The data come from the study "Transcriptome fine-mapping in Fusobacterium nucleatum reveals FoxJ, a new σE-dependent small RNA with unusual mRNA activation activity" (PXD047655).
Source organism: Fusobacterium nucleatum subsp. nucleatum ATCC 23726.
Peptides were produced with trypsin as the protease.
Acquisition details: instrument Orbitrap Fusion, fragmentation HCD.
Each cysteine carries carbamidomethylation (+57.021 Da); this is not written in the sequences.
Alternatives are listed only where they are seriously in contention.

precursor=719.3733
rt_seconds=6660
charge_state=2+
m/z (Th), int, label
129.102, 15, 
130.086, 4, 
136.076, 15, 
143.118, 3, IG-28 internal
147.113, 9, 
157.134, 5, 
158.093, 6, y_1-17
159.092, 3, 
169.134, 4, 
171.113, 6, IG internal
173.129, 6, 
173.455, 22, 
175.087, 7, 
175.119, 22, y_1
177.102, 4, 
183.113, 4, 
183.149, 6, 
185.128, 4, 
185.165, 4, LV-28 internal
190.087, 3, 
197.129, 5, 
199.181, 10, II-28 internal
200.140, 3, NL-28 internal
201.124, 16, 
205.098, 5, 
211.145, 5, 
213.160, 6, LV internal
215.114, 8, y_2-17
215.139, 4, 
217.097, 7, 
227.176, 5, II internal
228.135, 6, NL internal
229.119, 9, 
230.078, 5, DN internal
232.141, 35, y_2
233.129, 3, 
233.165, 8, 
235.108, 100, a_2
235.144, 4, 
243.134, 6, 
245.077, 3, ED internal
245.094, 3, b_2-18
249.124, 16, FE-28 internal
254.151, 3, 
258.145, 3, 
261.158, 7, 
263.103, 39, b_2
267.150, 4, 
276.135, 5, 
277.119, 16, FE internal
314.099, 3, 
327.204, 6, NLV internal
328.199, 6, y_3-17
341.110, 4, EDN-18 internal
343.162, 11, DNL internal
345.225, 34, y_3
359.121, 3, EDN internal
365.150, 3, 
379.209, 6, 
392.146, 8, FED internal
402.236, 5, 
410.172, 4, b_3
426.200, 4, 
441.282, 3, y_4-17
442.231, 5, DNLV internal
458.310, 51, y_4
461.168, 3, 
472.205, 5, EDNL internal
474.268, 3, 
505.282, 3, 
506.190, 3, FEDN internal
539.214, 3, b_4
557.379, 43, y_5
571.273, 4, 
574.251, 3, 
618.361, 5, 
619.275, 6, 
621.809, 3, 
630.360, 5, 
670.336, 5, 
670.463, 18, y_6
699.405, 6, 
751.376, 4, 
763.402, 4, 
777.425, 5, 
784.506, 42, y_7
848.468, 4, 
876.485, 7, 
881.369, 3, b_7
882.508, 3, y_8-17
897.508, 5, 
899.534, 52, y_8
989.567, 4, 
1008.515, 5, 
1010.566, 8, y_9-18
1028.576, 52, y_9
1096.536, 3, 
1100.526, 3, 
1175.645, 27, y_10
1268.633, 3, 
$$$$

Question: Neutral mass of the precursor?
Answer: Taking the proton mass 1.00728 off the m/z and then multiplying by 2 gives 1436.732 Da.

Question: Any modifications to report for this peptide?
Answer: No.

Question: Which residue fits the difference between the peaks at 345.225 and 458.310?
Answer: Delta = 113.085; match: leucine or isoleucine (L/I) (residue mass 113.084).

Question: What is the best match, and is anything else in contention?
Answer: DFFEDNLVIIGR
Probability: 99%

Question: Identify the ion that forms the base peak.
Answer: Peak m/z 235.108 -> a_2: the first 2 residues (DF), charge 1+, minus CO.

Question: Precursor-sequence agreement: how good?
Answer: The theoretical value, m/z 719.3723, yields a relative error of +1.4 ppm.